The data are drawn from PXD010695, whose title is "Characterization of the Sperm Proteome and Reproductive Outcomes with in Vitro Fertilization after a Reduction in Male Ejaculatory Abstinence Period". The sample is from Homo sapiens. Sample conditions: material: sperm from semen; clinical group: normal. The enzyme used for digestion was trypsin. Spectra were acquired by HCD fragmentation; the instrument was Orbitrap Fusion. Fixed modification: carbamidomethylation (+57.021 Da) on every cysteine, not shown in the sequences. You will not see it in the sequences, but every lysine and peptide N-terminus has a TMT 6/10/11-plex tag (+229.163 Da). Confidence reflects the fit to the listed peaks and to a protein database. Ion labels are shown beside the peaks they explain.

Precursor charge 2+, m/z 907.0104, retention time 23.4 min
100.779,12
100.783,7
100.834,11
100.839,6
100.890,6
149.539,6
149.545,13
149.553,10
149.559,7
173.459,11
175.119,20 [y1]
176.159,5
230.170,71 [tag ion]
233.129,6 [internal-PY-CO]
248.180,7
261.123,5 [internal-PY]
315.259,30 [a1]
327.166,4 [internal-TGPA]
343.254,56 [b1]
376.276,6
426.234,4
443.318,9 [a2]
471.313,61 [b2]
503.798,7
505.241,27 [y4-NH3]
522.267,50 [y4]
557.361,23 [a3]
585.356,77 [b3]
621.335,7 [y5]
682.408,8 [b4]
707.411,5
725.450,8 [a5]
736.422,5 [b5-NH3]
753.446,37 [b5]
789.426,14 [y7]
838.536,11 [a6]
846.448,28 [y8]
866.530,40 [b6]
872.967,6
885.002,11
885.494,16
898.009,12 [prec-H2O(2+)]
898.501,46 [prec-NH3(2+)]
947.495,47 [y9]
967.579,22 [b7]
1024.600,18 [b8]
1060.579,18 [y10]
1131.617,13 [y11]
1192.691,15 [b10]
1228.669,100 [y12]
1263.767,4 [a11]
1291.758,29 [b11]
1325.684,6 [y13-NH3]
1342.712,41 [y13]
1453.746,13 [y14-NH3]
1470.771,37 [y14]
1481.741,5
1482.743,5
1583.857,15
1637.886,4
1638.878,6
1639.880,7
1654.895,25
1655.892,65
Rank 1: LQNPAITGPAVPYSR
Certainty: 0.99
Alternative assignments: -
Modifications: only the fixed ones; Molecular formula: C79[13C]4H134N21[15N]O23; Calculated mass: 1812.0097 Da; Precursor error: -1.9 ppm; Matched intensity: 78%; Measured neutral mass: 1812.006 Da; Order not fixed by the main ion series: P9-A10, P12-S14